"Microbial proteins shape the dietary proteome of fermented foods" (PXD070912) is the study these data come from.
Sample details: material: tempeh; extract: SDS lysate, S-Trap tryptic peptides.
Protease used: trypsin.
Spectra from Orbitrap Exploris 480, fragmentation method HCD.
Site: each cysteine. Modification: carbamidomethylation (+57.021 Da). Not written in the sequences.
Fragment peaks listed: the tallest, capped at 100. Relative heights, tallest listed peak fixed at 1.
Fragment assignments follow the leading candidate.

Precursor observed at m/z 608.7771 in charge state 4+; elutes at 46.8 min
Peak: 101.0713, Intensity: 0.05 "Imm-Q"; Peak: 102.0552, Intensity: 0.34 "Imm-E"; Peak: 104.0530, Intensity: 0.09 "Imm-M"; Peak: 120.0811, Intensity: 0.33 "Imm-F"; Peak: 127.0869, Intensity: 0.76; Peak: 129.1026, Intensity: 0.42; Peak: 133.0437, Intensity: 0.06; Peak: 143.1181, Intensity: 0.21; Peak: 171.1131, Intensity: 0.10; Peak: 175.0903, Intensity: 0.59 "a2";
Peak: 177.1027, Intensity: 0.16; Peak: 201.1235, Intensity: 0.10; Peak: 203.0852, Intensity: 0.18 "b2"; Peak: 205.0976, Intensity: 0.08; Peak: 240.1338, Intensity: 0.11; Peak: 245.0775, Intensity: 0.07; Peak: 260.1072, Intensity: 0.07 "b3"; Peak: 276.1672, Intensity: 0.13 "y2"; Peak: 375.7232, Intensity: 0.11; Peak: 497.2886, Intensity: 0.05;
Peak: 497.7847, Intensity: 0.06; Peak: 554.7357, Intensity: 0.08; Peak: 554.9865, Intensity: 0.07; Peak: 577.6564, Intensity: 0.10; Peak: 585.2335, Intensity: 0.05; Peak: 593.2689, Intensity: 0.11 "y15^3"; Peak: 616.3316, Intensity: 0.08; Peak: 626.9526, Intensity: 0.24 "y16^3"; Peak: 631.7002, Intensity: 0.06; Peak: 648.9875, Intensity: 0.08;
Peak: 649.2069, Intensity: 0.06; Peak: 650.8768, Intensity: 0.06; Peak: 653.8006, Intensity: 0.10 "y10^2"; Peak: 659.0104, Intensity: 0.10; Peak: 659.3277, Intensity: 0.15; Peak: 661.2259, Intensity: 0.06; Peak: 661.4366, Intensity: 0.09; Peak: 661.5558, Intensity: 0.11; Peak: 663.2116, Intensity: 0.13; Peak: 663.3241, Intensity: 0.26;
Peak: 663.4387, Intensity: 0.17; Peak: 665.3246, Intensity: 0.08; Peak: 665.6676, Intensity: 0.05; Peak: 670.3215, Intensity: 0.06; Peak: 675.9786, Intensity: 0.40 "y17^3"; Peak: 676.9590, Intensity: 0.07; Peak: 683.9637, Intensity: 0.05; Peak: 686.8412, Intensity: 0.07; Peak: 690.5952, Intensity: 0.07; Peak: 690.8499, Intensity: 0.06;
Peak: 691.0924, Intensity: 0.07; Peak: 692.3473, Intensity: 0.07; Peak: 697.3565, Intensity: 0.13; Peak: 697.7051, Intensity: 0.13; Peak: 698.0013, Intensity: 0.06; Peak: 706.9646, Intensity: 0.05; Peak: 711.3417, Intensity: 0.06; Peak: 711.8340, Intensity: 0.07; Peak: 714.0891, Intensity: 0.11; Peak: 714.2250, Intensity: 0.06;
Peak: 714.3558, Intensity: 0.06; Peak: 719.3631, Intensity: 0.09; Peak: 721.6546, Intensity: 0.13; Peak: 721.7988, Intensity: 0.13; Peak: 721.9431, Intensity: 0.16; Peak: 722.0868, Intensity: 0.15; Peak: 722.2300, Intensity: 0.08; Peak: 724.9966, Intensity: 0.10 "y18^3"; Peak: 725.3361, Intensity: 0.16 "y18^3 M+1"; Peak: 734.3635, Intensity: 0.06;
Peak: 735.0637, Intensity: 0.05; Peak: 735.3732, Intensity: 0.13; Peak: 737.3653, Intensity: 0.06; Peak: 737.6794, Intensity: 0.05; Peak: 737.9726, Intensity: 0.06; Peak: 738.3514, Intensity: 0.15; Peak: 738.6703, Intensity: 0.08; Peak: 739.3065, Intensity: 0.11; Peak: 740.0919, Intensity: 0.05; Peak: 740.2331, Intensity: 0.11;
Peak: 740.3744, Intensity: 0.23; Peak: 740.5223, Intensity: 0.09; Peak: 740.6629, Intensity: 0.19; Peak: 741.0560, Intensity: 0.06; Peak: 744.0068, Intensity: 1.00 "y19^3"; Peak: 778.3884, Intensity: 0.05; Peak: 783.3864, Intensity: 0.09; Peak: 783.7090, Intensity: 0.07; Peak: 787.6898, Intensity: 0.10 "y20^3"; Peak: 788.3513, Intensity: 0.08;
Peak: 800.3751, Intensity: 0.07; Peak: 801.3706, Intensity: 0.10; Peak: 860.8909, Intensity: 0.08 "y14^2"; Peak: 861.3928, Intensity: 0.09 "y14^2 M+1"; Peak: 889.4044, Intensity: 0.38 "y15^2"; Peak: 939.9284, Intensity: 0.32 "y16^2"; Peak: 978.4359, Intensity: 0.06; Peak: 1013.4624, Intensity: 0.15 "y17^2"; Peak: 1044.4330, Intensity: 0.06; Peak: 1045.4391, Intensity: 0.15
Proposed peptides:
#1 AMGFFTGGNKDQTREEEEETR (confidence 0.90)
Modifications: none
Monoisotopic mass: 2431.0710 Da
Precursor error: +3.4 ppm
Order not shown by the fragments: G8-D11, Q12-E19, T20-R21